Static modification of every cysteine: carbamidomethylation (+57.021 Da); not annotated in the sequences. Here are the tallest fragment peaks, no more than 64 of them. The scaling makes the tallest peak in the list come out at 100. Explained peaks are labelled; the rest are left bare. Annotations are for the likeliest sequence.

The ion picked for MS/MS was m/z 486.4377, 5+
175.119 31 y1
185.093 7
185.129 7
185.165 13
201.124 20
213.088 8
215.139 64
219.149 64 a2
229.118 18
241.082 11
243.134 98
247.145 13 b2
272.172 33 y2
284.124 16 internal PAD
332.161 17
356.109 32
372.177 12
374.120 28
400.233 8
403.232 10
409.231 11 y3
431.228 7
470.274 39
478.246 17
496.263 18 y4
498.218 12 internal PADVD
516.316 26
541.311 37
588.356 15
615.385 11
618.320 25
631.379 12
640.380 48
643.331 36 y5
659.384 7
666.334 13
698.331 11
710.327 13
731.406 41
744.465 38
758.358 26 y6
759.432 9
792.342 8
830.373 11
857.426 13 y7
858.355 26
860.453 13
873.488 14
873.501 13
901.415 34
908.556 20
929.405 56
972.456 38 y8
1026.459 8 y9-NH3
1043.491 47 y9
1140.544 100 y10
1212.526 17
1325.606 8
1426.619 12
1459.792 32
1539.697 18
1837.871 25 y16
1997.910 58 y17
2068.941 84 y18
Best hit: FVIACGSRPYHPADVDFSHPR
Assignment confidence: 99%
Modified residues: only the fixed ones
Calculated mass: 2427.1542 Da
Intensity explained: 39%
Backbone bonds with an ion: 14 of 20
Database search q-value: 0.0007
Observed mass: 2427.152 Da
Order taken from the database: F1-V2, G6-H11

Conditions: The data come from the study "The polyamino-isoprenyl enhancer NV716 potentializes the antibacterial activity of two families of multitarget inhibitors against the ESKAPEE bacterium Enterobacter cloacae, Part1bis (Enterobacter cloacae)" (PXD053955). The sample was prepared from Enterobacter cloacae. Experimental condition: strain: ATCC 23355; material: cell lysate; extract: streptavidin enrichment of click-labelled proteins. Proteolytic enzyme: trypsin. For these measurements the instrument was Q Exactive Plus. Peaks come from MaxQuant's processed lists, in which most multiply charged fragments are given as 1+.